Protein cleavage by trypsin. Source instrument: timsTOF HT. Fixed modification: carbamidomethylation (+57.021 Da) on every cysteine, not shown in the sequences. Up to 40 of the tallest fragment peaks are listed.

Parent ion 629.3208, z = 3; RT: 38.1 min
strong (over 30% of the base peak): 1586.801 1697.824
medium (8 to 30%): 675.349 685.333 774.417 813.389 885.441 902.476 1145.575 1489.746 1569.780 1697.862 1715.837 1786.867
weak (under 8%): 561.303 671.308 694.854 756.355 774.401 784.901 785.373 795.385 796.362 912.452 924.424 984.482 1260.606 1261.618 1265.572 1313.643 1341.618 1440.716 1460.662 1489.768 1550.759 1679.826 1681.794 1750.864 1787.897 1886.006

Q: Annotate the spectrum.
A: 561.303 [y4+], 675.349 [y5+], 774.417 [y6+], 902.476 [y7+], 1145.575 [y9+], 1260.606 [y10+], 694.854 [y11++], 1489.746 [y12+], 1586.801 [y13+], 1715.837 [y14+], 1786.867 [y15+], 984.482 [b9+], 885.441 [y7-NH3+], 1569.780 [y13-NH3+], 784.901 [y13-H2O++], 1697.824 [y14-H2O+], 685.333 [int(PTKDGW)], 1261.618 [y10+ isotope]

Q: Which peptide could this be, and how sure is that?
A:
#1 VAEPTKDGWQVNEWVK, near certain

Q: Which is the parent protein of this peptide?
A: 2,3,4,5-tetrahydropyridine-2,6-dicarboxylate N-succinyltransferase (D1632_10900, A0A3M7LCY1), residues 40 to 55.